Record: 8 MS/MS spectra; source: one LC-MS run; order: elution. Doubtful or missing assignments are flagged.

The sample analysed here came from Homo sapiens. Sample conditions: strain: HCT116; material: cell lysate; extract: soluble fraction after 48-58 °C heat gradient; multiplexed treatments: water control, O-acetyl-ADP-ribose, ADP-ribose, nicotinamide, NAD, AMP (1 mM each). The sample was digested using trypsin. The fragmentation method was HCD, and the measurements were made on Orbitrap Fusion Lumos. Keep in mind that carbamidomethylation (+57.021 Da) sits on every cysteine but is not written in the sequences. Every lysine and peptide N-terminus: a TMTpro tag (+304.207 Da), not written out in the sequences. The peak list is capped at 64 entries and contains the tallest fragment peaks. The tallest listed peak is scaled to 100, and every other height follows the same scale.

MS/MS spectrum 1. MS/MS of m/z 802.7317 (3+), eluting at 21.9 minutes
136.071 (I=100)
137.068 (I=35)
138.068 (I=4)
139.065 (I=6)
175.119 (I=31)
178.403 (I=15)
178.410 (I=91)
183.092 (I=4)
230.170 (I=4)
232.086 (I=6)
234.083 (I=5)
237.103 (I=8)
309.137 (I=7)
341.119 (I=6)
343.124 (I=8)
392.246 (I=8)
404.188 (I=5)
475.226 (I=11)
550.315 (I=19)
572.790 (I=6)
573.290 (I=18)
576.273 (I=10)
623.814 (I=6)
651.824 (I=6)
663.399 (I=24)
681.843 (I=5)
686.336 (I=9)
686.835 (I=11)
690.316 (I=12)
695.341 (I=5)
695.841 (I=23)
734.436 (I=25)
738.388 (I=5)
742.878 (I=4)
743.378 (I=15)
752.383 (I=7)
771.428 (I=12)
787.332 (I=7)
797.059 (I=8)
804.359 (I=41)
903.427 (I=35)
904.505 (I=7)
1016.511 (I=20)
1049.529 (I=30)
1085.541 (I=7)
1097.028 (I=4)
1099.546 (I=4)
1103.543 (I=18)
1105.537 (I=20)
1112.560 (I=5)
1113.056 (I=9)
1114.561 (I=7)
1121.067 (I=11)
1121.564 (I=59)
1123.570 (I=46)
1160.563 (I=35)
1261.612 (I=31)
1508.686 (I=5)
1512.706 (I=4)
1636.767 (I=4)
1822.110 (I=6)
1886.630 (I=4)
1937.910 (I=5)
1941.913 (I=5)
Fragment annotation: none made
Possible peptides: no peptide assigned
Precursor neutral mass: 2405.173 Da

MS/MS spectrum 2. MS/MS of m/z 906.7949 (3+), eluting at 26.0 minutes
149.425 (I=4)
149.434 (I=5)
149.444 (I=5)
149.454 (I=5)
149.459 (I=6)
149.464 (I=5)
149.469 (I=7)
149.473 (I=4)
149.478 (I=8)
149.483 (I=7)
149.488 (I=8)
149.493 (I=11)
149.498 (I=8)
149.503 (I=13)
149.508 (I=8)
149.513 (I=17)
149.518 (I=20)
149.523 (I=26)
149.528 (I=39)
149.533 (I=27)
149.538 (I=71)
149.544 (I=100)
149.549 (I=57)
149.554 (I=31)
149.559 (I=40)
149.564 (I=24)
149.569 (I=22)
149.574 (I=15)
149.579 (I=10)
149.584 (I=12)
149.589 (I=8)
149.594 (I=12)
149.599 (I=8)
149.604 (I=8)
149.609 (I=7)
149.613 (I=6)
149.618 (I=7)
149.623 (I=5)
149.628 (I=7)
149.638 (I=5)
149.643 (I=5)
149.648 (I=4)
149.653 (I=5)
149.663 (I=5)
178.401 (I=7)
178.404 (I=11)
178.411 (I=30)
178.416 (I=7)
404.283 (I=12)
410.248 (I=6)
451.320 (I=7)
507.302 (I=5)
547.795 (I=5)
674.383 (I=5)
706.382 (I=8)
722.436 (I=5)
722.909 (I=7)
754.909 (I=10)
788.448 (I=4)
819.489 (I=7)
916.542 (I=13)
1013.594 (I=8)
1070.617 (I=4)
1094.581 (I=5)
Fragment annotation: none made
Possible peptides: no peptide assigned
Precursor neutral mass: 2717.363 Da

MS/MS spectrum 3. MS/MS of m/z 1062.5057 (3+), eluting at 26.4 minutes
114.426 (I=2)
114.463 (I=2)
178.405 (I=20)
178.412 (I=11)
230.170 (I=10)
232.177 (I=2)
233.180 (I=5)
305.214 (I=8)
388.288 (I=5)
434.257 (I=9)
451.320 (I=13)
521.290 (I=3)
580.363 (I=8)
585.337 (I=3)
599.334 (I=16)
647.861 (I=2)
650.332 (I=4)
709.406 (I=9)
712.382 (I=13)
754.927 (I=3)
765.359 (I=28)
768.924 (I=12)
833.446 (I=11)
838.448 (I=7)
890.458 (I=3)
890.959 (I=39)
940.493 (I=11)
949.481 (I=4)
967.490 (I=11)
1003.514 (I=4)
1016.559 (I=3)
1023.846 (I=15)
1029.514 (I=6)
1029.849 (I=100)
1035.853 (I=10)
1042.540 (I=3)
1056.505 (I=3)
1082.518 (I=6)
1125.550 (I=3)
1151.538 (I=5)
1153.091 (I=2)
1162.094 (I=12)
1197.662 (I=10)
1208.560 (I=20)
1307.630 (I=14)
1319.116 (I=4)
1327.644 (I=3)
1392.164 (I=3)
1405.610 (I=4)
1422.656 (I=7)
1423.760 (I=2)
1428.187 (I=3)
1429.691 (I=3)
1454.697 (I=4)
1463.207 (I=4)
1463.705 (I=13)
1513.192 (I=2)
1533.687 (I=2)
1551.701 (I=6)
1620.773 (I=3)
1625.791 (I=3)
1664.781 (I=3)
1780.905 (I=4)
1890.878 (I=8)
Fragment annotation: none made
Possible peptides: none found
Precursor neutral mass: 3184.495 Da

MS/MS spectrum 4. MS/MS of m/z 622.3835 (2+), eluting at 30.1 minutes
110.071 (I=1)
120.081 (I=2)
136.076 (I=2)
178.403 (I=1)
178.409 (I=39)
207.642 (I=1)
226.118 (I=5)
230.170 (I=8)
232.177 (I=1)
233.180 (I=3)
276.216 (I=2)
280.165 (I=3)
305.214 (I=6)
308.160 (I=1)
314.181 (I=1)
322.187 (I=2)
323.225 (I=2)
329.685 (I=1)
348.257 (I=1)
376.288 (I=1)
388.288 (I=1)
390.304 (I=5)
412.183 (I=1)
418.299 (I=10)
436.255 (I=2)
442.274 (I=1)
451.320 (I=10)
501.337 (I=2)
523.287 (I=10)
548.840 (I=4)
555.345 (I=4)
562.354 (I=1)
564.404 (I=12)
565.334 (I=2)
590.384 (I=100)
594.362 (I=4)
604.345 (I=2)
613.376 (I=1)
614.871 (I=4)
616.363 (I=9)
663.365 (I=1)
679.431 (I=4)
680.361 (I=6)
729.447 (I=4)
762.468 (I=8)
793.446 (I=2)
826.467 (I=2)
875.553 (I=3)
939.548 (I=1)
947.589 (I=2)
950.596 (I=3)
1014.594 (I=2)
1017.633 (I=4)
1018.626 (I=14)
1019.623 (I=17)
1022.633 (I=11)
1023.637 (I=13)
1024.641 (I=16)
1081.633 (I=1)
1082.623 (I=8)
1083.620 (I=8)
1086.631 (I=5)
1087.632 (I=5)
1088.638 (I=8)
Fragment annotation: none made
Possible peptides: not identified
Precursor neutral mass: 1242.752 Da

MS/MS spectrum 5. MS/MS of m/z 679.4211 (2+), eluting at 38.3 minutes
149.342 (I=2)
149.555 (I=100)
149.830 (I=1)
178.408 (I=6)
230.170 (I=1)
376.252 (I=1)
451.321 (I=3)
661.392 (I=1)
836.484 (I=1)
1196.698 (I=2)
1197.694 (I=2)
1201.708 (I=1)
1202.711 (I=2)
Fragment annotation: 451.321 y1 +K, 376.252 b1 +A, 836.484 b5
Possible peptides:
  AAFLEAK (70%)
Precursor neutral mass: 1356.828 Da

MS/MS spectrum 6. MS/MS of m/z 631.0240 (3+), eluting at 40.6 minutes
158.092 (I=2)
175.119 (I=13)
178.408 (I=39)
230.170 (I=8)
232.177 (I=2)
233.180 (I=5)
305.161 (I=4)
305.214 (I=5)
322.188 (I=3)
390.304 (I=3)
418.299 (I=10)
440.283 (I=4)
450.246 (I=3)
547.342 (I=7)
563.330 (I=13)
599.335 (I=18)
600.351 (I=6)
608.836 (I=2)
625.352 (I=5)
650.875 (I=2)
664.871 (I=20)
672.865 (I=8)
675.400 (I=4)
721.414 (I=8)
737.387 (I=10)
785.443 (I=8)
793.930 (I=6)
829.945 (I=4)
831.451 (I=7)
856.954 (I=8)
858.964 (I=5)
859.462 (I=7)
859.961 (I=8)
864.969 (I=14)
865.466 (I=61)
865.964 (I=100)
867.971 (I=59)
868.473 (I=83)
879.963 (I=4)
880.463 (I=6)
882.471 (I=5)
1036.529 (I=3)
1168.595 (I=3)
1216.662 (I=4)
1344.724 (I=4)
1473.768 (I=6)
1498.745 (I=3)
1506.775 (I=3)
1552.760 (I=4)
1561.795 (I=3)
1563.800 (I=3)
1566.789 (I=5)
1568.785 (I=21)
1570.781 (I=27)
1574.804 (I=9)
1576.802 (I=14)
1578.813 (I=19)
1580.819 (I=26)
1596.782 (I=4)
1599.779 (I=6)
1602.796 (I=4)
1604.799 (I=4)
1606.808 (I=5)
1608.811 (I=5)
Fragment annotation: none made
Possible peptides: no reliable match
Precursor neutral mass: 1890.050 Da

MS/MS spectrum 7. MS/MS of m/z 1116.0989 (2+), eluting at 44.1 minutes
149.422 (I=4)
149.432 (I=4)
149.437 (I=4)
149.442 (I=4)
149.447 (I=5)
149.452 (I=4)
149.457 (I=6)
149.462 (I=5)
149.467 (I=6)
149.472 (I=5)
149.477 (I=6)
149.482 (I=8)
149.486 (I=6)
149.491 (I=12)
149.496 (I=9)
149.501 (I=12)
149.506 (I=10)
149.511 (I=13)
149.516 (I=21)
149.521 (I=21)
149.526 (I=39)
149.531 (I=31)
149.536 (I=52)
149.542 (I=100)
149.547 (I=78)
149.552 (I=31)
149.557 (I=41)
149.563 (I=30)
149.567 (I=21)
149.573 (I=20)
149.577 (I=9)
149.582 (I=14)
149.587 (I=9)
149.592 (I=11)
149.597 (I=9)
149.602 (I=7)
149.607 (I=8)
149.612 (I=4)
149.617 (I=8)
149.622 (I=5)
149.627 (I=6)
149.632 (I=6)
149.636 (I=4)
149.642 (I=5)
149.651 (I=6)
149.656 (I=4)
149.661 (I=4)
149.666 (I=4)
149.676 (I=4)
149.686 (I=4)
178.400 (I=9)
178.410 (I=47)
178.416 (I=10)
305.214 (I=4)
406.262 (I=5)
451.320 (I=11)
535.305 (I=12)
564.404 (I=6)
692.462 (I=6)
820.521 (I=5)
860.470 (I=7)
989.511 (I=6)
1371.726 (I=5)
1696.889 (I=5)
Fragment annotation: none made
Possible peptides: not identified
Precursor neutral mass: 2230.183 Da

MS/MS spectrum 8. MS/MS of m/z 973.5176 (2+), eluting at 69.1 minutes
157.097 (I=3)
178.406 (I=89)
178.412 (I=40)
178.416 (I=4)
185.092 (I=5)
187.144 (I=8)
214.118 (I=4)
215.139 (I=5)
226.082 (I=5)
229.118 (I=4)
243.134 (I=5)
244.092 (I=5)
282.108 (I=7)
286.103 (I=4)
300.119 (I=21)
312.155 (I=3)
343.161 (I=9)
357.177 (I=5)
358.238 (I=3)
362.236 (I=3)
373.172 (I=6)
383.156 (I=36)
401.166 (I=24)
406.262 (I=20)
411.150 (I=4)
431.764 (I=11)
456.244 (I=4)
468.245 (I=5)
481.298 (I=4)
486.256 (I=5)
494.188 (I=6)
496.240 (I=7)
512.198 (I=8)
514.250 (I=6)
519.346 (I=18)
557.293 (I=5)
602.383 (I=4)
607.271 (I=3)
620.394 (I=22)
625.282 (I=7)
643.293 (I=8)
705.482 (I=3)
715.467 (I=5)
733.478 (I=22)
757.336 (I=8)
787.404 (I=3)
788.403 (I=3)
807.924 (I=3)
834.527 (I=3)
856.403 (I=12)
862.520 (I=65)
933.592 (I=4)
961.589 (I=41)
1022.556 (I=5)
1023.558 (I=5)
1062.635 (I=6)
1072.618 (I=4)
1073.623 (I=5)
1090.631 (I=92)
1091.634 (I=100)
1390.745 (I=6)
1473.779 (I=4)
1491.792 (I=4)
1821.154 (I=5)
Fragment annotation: none made
Possible peptides: unknown
Precursor neutral mass: 1945.021 Da